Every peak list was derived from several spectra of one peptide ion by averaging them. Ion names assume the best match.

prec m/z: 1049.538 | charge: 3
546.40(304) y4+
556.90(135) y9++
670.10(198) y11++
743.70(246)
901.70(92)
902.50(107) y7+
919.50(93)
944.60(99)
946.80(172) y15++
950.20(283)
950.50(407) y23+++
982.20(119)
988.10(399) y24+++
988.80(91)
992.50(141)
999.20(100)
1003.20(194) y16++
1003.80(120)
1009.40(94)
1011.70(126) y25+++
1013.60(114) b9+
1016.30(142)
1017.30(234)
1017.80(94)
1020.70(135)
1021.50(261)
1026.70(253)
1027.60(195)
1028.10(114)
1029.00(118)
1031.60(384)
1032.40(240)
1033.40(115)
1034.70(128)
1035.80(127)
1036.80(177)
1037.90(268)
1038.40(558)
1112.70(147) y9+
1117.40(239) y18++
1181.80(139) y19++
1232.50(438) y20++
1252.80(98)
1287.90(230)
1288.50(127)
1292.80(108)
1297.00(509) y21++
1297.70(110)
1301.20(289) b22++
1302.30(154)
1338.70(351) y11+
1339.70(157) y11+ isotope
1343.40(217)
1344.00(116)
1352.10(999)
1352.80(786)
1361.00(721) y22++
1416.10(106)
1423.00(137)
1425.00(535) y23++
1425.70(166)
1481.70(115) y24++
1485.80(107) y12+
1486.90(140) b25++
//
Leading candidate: NALKQETEVELYNEFPEPIKLDKNER [99%]
Formula: C139H220N36O47; Bond coverage: 17 of 25; Residues the ladder does not order: Y12-E14, P16-E17, P18-I19, K20-D22, K23-E25

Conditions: Sampled organism(s): Rattus norvegicus. Fragmented using CID. MS2 resolution: low (0.5 m/z tolerance).